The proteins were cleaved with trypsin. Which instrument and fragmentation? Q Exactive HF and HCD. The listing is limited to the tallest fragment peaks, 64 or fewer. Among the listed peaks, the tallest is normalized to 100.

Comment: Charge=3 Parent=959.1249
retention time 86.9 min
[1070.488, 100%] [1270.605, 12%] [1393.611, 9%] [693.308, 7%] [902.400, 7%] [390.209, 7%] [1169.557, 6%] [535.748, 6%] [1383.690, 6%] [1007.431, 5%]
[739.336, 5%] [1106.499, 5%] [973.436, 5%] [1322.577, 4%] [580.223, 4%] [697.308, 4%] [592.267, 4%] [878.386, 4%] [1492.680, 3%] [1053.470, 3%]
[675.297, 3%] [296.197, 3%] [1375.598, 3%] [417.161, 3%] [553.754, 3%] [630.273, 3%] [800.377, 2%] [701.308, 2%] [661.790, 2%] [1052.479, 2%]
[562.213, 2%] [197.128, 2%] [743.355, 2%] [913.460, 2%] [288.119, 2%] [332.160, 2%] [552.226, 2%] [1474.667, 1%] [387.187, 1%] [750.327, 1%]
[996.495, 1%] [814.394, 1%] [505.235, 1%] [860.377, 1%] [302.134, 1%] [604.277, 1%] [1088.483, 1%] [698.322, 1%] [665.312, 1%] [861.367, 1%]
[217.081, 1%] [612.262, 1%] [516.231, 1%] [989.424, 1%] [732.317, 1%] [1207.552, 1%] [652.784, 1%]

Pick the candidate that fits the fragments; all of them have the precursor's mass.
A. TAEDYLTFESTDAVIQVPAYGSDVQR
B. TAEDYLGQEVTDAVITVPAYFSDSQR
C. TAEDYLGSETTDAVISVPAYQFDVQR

B: TAEDYLGQEVTDAVITVPAYFSDSQR.

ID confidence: almost certain, 99%
Annotated peaks: 197.128: internal-VP, 217.081: internal-TD, 288.119: internal-TDA, 302.134: b3, 332.160: internal-PAY, 387.187: internal-VTDA, 390.209: y3, 417.161: b4, 505.235: y4, 535.748: y9^2+, 552.226: a5, 562.213: b5-H2O, 580.223: b5, 592.267: y5, 665.312: a6, 675.297: b6-H2O, 693.308: b6, 732.317: b7-H2O, 739.336: y6, 750.327: b7, 860.377: b8-H2O, 861.367: b8-NH3, 878.386: b8, 902.400: y7, 973.436: y8, 989.424: b9-H2O, 1007.431: b9, 1052.479: y9-H2O, 1053.470: y9-NH3, 1070.488: y9, 1088.483: b10-H2O, 1106.499: b10, 1169.557: y10, 1207.552: b11, 1270.605: y11, 1322.577: b12, 1375.598: b13-H2O, 1383.690: y12, 1393.611: b13, 1474.667: b14-H2O, 1492.680: b14